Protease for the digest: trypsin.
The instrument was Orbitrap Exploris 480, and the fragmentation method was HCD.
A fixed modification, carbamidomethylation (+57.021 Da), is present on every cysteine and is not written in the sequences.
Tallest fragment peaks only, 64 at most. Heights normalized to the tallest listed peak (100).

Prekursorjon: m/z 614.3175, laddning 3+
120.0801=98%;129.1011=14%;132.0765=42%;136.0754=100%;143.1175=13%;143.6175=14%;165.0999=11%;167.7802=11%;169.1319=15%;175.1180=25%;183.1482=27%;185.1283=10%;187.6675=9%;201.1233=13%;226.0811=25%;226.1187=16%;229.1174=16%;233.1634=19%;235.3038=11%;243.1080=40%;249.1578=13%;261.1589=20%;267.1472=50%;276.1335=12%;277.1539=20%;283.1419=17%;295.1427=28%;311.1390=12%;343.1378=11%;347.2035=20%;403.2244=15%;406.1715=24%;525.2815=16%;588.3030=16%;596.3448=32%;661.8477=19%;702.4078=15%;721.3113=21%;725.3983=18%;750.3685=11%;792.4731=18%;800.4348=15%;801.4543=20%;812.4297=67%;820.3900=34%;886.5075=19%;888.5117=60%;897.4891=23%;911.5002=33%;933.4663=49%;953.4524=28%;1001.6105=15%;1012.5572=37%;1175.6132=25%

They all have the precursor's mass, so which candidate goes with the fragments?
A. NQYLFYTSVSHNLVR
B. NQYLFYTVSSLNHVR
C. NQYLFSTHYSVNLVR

B (NQYLFYTVSSLNHVR). How many b and y ions match? 9 for A, 11 for B and 6 for C.

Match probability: 99%
Peak labels: [(136.0754, "immonium Y"), (120.0801, "immonium F"), (812.4297, "y7"), (243.1080, "b2"), (1012.5572, "y9"), (911.5002, "y8"), (1175.6132, "y10"), (226.0811, "b2-NH3"), (175.1180, "y1"), (406.1715, "b3"), (661.8477, "y11 2+"), (725.3983, "y6"), (588.3030, "y10 2+"), (525.2815, "y4")]